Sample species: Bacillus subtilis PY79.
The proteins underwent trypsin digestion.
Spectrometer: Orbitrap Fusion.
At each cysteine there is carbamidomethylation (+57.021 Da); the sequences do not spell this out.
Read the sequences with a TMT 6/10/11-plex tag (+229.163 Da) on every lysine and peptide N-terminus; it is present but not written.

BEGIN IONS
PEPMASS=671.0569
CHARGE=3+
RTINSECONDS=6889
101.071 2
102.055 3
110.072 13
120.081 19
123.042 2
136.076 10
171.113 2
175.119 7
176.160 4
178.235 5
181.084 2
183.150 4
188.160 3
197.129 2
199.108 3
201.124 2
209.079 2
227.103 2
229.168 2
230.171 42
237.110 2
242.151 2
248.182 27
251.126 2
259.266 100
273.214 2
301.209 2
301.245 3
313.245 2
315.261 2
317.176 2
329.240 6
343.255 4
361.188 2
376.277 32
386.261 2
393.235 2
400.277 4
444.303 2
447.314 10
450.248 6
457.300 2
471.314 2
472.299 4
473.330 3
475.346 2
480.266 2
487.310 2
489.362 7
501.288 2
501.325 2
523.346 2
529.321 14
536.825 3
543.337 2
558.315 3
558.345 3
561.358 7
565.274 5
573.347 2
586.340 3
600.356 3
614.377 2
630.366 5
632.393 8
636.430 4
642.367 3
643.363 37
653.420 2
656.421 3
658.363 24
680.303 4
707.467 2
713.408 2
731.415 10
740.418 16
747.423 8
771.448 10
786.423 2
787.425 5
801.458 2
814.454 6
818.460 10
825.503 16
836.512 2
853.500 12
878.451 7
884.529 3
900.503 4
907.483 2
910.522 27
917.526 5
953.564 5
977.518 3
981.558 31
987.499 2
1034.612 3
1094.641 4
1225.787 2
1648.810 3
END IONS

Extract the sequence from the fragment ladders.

In neutral form, the 3+ precursor at m/z 671.0569 has a mass of 2010.149 Da.

y series, C-terminal end first, starting from the mass of water plus a proton (19.018):
y1 376.277: +357.259 = K(+229.16)
y2 447.314: +71.037 = A
y3 561.358: +114.044 = N
y4 632.393: +71.035 = A
y5 747.423: +115.030 = D
y6 818.460: +71.037 = A
y7 917.526: +99.066 = V
From: last y ion; to: whole peptide (MH+); difference: 1093.63 = an unresolved gap

Reading the b ions from the N-terminus, with a proton (1.007) as the start:
b1 343.255: +342.248 = L/I with the terminal +229.16
b2 472.299: +129.044 = E
b3 529.321: +57.022 = G
b4 586.340: +57.019 = G
b5 643.363: +57.023 = G
b6 740.418: +97.055 = P
b7 853.500: +113.082 = L/I
b8 910.522: +57.022 = G
b9 981.558: +71.036 = A
b10 1094.641: +113.083 = L/I

So the match is IEGGGPIGAIVADANAK, and its mass works out to 2010.152 Da. Telling L from I takes more than these masses.

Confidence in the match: almost certain, 99%
Identified fragments: 230.171 -> cleaved tag | 643.363 -> b5 | 376.277 -> y1 | 981.558 -> b9 | 910.522 -> b8 | 740.418 -> b6 | 825.503 -> a7 | 529.321 -> b3 | 853.500 -> b7 | 447.314 -> y2 | 818.460 -> y6 | 632.393 -> y4 | 747.423 -> y5 | 561.358 -> y3 | 953.564 -> a9 | 917.526 -> y7 | 343.255 -> b1 | 900.503 -> y7-NH3 | 1094.641 -> b10 | 472.299 -> b2 | 102.055 -> imm(E) | 586.340 -> b4 | 558.345 -> a4 | 242.151 -> int(IGA) | 501.325 -> a3 | 315.261 -> a1 | 444.303 -> a2